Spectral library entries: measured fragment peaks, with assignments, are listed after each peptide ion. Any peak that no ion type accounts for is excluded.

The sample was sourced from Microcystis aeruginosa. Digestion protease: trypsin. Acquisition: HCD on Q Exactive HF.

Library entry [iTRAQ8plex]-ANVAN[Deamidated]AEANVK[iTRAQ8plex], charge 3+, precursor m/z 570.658
102.055 / 28 immonium E
305.209 / 26 cleaved tag
376.245 / 31 b1
451.315 / 100 y1
490.289 / 88 b2
550.383 / 18 y2
561.366 / 12 a3
589.358 / 46 b3
660.394 / 22 b4
664.426 / 10 y3
775.421 / 51 b5
846.459 / 19 b6
ID confidence: 0.99

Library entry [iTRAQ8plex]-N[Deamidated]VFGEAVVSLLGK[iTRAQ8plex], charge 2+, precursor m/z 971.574
420.235 / 100 b1
451.314 / 56 y1
491.311 / 10 a2
508.335 / 29 y2
519.306 / 37 b2
621.420 / 16 y3
638.375 / 15 a3
666.374 / 18 b3
821.533 / 13 y5
852.438 / 31 b5
920.601 / 10 y6
923.476 / 28 b6
1022.544 / 27 b7
1121.625 / 22 b8
1190.622 / 11 b9-H2O
ID confidence: 0.99

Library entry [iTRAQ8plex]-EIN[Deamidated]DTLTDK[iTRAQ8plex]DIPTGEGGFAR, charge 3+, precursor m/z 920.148
175.119 / 54 y1
406.257 / 11 a1
434.252 / 100 b1
507.268 / 29 y5
547.336 / 29 b2
662.361 / 38 b3
776.423 / 23 y12++
777.394 / 22 b4
877.963 / 23 b10++
891.430 / 92 y9
991.521 / 14 b6
1004.514 / 47 y10
1049.040 / 10 y17++
1119.542 / 10 y11
ID confidence: 0.99

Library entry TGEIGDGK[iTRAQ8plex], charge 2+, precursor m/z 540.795
102.055 / 32 immonium E
131.081 / 16 a2
159.076 / 100 b2
260.123 / 15 a3
270.108 / 12 b3-H2O
288.118 / 91 b3
305.211 / 13 cleaved tag
451.317 / 24 y1
508.338 / 55 y2
623.364 / 19 y3
680.385 / 51 y4
ID confidence: 0.99

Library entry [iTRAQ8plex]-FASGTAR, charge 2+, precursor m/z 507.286
112.087 / 18 immonium R-NH3
158.092 / 37 y1-NH3
175.119 / 100 y1
229.129 / 18 y2-NH3
246.156 / 34 y2
404.225 / 10 y4
452.278 / 27 b1
491.257 / 16 y5
523.316 / 10 b2
562.294 / 30 y6
ID confidence: 0.99